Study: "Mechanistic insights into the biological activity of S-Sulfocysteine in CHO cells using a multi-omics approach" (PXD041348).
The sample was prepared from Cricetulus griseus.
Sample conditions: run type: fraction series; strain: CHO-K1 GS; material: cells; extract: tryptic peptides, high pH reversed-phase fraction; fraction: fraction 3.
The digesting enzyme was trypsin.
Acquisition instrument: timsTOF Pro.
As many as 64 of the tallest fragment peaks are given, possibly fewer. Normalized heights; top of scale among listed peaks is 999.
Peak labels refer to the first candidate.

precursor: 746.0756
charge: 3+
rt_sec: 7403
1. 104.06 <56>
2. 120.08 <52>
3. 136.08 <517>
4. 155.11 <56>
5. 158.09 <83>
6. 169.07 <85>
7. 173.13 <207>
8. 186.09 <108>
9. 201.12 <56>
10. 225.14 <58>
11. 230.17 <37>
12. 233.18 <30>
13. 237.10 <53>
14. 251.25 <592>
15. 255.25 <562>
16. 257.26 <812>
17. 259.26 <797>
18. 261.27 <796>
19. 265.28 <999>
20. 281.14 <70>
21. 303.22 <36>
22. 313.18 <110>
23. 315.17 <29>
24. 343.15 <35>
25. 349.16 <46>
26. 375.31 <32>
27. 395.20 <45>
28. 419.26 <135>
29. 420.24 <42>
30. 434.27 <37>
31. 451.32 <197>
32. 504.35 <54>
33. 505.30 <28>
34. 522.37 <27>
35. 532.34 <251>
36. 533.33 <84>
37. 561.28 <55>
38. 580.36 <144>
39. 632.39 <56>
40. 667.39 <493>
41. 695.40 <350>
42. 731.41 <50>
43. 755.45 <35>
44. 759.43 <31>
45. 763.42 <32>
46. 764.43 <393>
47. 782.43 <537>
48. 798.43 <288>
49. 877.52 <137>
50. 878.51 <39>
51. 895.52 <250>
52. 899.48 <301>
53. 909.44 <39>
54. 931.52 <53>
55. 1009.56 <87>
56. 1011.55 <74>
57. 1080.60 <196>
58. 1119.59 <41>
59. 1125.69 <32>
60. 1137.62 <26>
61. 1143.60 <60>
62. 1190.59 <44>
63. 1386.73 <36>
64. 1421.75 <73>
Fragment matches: 451.32 y_1 +K(tmtpro) | 580.36 y_2 +E | 667.39 y_3 +S | 798.43 y_4 +M | 899.48 y_5 +T | 419.26 b_1 +(tmtpro)-N | 532.34 b_2 +L | 695.40 b_3 +Y | 782.43 b_4 +S | 895.52 b_5 +L | 1009.56 b_6 +N | 1080.60 b_7 +A | 1137.62 b_8 +G | 764.43 b_4-H2O | 1421.75 b_11-NH3 | 504.35 a_2 | 158.09 int(NA-CO) | 186.09 int(NA) | 201.12 int(SL) | 136.08 Imm-Y
First choice: (tmtpro)-NLYSLNAGSLTMSEK(tmtpro)
Reliability: 0.99
Molecular formula: C85[13C]14H164N20[15N]4O31S
Calculated mass: 2235.2066 Da
Matched intensity: 41%
Bonds covered: 13 of 14
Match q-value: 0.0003
Species: Cricetulus griseus
Order taken from the database: S9-L10